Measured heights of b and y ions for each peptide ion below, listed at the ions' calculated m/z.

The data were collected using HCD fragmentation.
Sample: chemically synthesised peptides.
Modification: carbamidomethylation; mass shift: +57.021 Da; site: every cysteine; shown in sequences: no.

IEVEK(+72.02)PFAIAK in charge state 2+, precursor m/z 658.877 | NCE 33
```
147.113[30] y1
218.150[30] y2
243.134[40] b2
275.173[100] y5 2+
331.234[18] y3
342.202[17] b3
402.271[4] y4
550.305[5] b9 2+
646.392[36] y6
846.508[12] y7
975.551[11] y8
1074.619[9] y9
```

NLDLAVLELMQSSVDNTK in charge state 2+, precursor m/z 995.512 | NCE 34
```
147.113[8] y1
228.134[100] b2
248.160[13] y2
343.161[83] b3
362.203[28] y3
456.245[31] b4
477.230[45] y4
527.282[55] b5
576.299[20] y5
626.351[30] b6
663.331[35] y6
739.435[6] b7
750.363[47] y7
868.477[11] b8
878.421[22] y8
981.562[4] b9
1009.462[47] y9
1112.602[5] b10
1122.546[37] y10
1240.661[2] b11
1251.589[39] y11
1364.673[62] y12
1463.741[30] y13
1534.778[19] y14
1647.862[4] y15
1762.889[4] y16
```

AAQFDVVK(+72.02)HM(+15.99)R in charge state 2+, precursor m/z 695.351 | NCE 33
```
143.081[43] b2
175.119[100] y1
271.140[69] b3
322.154[16] y2
459.213[28] y3
560.284[28] y8 2+
624.314[12] y9 2+
659.329[34] y4
659.832[9] y10 2+
758.398[31] y5
857.466[43] y6
972.493[59] y7
1119.562[56] y8
1247.620[11] y9
```

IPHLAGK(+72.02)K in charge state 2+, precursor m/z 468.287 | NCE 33
```
147.113[9] y1
211.144[6] b2
347.229[5] y2
348.203[12] b3
363.219[100] y6 2+
404.250[13] y3
411.745[76] y7 2+
461.287[2] b4
475.287[48] y4
588.372[62] y5
725.430[31] y6
822.483[15] y7
```